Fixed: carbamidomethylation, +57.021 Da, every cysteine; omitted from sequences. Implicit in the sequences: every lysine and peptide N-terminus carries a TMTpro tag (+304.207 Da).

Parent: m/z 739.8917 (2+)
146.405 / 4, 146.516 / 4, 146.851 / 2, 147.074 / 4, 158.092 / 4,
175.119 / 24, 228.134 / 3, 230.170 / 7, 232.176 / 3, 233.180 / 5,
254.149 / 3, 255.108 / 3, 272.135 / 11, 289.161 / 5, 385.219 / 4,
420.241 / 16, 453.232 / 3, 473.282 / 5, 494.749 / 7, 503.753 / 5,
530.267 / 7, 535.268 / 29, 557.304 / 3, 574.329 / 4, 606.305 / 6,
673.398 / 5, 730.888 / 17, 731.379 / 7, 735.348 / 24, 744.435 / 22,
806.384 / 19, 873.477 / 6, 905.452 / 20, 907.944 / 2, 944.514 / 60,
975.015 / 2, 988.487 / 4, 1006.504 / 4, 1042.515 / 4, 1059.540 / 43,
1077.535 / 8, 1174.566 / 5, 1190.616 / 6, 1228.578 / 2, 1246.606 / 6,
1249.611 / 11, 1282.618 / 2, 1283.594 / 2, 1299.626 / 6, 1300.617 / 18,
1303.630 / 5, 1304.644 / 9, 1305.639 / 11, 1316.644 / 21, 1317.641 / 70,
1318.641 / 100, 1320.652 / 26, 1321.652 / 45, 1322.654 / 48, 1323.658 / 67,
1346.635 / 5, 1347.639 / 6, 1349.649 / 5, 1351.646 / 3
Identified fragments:
m/z 175.12: y1 +R
m/z 289.16: y2 +N
m/z 473.28: y4 +AL
m/z 574.33: y5 +T
m/z 673.40: y6 +V
m/z 744.44: y7 +A
m/z 873.48: y8 +E
m/z 944.51: y9 +A
m/z 1059.54: y10 +D
m/z 420.24: b1 +D
m/z 535.27: b2 +D
m/z 606.31: b3 +A
m/z 735.35: b4 +E
m/z 806.38: b5 +A
m/z 905.45: b6 +V
m/z 1006.50: b7 +T
m/z 1077.54: b8 +A
m/z 1190.62: b9 +L
m/z 158.09: y1-NH3
m/z 272.14: y2-NH3
m/z 385.22: y3-NH3
m/z 557.30: y5-NH3
m/z 1042.52: y10-NH3
m/z 988.49: b7-H2O
m/z 730.89: prec-H2O 2+
m/z 731.38: prec-NH3 2+
m/z 228.13: internal LN
Best candidate: DDAEAVTALNR - confident
Molecular formula: C55[13C]7H104N16[15N]2O23
Mass error: -0.6 ppm
Share of listed intensity explained: 41%
Cleavages seen: 10 of 10
Neutral mass: 1477.769 Da
Order not fixed by the main ion series: none

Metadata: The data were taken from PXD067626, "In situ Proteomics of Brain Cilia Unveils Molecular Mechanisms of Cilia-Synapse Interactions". Organism(s): Mus musculus. Experimental condition: extract: streptavidin-enriched biotinylated proteins; fraction: fraction 1. The proteins were cleaved with trypsin. The data were collected using HCD fragmentation.